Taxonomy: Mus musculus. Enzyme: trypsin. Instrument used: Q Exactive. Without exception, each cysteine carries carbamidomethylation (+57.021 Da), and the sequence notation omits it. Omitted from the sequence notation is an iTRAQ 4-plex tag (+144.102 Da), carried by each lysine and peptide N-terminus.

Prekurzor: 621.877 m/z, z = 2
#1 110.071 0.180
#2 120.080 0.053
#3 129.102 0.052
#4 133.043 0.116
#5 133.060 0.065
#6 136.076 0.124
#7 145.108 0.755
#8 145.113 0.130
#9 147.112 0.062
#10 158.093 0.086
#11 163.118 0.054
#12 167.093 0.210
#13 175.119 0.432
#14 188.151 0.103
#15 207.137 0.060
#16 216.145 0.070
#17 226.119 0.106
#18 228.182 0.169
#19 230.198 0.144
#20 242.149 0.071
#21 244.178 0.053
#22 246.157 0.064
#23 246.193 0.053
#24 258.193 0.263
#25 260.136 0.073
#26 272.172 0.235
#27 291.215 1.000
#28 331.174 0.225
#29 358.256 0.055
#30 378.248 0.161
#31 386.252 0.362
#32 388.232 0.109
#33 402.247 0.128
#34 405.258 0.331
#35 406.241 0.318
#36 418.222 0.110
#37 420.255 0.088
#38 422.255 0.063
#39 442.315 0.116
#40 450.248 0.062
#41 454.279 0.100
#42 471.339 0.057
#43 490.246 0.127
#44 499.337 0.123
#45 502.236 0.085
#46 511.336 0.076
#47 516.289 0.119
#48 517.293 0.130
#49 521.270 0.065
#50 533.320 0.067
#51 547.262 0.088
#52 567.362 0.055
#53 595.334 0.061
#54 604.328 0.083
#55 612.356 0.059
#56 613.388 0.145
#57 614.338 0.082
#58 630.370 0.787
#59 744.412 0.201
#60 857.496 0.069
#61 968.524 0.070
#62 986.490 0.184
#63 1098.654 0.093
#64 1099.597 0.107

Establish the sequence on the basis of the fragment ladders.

The precursor is at m/z 621.877, its charge is 2+, and its neutral mass is 1241.739 Da.

From the C-terminus, the y series, with water plus one proton (19.018) as its origin:
y1 291.215: +272.197 = K(+144.10)
y2 405.258: +114.043 = N
y3 533.320: +128.062 = Q
y4 630.370: +97.050 = P
y5 744.412: +114.042 = N
y6 857.496: +113.084 = L/I
Whole peptide (MH+) minus the last y ion: 385.25 = a gap that may be L/I + Q, after taking off the terminal +144.10 (this step gives no order)

b ladder (N-terminus first), start = proton (1.007):
b1 258.193: +257.186 = L/I with the terminal +144.10
b2 386.252: +128.059 = Q
b3 499.337: +113.085 = L/I

The spectrum is assigned to IQINPQNK, calculated mass 1241.734 Da. The masses do not tell L from I, so that choice is not read from the ladders.

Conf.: confident
Interpreted peaks:
mz,ion
145.108,tag ion
230.198,a_1
258.193,b_1
291.215,y_1
358.256,a_2
386.252,b_2
388.232,y_2-NH3
405.258,y_2
471.339,a_3
499.337,b_3
516.289,y_3-NH3
533.320,y_3
612.356,y_4-H2O
630.370,y_4
744.412,y_5
857.496,y_6
968.524,y_7-NH3